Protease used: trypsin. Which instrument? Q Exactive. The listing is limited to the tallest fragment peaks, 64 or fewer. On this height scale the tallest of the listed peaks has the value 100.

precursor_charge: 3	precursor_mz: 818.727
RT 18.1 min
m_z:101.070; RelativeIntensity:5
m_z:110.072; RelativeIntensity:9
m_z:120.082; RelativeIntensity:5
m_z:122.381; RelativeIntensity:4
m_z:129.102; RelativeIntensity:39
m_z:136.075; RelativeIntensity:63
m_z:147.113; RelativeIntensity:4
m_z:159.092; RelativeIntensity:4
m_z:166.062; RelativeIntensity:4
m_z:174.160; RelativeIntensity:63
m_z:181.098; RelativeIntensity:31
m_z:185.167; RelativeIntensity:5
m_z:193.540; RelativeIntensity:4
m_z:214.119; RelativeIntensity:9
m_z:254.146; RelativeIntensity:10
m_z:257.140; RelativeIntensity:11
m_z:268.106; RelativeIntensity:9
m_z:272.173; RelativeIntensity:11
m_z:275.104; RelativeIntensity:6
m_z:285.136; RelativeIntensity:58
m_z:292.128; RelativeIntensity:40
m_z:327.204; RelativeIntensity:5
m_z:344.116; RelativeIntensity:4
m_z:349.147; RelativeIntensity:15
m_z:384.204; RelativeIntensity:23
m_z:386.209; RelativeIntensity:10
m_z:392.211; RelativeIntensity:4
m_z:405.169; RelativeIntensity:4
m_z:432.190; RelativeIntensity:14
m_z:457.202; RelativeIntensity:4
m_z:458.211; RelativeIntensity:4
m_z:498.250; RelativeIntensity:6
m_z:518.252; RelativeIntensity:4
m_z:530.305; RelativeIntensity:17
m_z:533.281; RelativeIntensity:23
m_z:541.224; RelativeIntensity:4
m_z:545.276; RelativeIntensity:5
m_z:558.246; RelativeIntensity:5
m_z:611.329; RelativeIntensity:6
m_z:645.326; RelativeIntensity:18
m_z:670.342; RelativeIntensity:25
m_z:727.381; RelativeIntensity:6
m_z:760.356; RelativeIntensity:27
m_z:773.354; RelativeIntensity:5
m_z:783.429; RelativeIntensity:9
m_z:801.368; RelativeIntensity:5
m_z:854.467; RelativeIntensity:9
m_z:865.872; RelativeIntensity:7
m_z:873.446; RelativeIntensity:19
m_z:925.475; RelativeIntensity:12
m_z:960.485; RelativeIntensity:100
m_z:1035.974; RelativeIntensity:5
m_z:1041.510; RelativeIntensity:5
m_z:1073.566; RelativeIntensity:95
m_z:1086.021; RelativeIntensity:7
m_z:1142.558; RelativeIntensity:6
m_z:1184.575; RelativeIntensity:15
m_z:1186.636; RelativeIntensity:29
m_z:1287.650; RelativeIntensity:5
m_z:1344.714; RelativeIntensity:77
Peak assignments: 101.070 -> imm(Q), 110.072 -> imm(H), 120.082 -> imm(F), 257.140 -> a2, 272.173 -> y2, 285.136 -> b2, 327.204 -> int(VNL), 384.204 -> b3, 386.209 -> y3, 392.211 -> y6^2, 498.250 -> b4, 533.281 -> y4, 611.329 -> b5, 670.342 -> y5, 783.429 -> y6, 854.467 -> y7, 865.872 -> y16^2, 1035.974 -> y19^2, 1184.575 -> y11
Plausible peptides:
1) FHVNLLCGEEQGSDAALHFNPR: highly likely
Observed mass: 2453.159 Da